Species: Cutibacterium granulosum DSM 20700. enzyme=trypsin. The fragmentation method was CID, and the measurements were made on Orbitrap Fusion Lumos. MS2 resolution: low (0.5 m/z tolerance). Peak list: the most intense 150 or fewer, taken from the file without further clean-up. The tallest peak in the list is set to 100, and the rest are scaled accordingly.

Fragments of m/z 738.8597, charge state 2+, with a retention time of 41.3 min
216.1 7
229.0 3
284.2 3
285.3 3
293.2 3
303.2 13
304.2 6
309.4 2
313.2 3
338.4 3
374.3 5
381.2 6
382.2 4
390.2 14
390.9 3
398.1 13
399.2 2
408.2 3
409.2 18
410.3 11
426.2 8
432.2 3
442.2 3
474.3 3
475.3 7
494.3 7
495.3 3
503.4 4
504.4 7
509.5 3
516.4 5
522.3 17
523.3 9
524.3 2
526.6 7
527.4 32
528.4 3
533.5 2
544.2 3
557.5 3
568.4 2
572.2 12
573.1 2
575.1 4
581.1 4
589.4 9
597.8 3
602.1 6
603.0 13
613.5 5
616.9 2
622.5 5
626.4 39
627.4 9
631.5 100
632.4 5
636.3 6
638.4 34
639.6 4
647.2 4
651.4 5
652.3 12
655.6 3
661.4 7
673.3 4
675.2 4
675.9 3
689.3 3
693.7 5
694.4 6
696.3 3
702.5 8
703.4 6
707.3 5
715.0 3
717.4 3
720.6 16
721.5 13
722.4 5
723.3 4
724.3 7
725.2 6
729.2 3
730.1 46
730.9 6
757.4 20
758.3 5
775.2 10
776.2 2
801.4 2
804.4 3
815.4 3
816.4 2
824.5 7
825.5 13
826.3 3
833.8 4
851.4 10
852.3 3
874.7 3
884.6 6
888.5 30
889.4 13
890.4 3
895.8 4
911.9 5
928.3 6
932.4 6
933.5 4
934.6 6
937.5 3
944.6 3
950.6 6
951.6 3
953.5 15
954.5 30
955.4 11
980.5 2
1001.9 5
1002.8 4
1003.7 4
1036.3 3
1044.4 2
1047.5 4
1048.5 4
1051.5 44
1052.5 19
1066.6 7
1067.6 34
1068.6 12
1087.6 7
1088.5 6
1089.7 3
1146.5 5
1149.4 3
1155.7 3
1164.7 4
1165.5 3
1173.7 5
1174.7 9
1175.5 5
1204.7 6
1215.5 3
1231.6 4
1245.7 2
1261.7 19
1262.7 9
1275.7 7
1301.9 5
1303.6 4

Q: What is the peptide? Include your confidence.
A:
* TNPIYMMVHSGAR, 0.99

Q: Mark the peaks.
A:
mz,ion
631.5,y11^2+
730.1,precursor-18^2+
1051.5,y9
626.4,y6
527.4,y5
888.5,y8
757.4,y7
1052.5,y9 isotope
1261.7,y11
409.2,b4-17
390.2,y4
303.2,y3
889.4,y8 isotope
572.2,b5-17
851.4,b7
627.4,y6 isotope
1262.7,y11 isotope
1174.7,b10
589.4,b5
426.2,b4
1087.6,b9
216.1,b2
950.6,b8
758.3,y7 isotope
1164.7,y10
1231.6,b11
1165.5,y10 isotope
408.2,b4-18
528.4,y5 isotope
313.2,b3
951.6,b8 isotope
852.3,b7 isotope
573.1,b5-17 isotope